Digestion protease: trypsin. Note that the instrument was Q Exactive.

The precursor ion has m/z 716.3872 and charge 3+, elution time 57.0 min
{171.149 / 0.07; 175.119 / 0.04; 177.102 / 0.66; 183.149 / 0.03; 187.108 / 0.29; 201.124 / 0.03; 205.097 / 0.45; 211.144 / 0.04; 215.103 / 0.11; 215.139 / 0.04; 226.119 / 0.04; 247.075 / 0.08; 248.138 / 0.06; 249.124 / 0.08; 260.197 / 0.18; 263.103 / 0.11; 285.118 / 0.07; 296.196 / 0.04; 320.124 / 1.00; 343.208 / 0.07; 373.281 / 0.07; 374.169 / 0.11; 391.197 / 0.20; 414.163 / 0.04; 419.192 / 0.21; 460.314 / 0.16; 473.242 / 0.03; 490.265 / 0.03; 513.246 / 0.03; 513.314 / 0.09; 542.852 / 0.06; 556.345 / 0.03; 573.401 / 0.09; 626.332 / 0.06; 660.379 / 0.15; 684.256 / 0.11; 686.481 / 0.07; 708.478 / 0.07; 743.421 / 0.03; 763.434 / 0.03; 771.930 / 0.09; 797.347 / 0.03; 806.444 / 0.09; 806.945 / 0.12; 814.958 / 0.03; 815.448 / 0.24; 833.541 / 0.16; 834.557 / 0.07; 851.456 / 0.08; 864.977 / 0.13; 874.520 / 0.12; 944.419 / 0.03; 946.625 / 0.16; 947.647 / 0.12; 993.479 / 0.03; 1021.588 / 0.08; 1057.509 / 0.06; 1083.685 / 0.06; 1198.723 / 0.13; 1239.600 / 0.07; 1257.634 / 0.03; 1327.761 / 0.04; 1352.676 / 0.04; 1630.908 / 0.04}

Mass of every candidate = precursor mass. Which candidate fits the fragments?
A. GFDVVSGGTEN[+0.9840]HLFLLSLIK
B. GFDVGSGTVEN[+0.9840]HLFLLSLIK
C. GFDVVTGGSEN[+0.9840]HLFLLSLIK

Chosen: A (GFDVVSGGTEN[+0.9840]HLFLLSLIK).

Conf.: 98%
Annotated peaks: b(3) = 320.12; a(2) = 177.10; b(2) = 205.10; internal-VS = 187.11; y(15)^2 = 815.45; b(4) = 419.19; a(4) = 391.20; y(2) = 260.20; y(7) = 833.54; y(8) = 946.63; y(4) = 460.31; y(16)^2 = 864.98; y(10) = 1198.72; y(15)-H2O^2 isotope = 806.95; internal-DV = 215.10; internal-FD = 263.10; y(14)^2 = 771.93; y(5) = 573.40; y(15)-H2O^2 = 806.44; y(6) = 686.48; y(3) = 373.28; y(9) = 1083.69; y(11) = 1327.76; y(13)^2 = 743.42; internal-LS = 201.12; internal-N[+0.9840]HLF = 513.25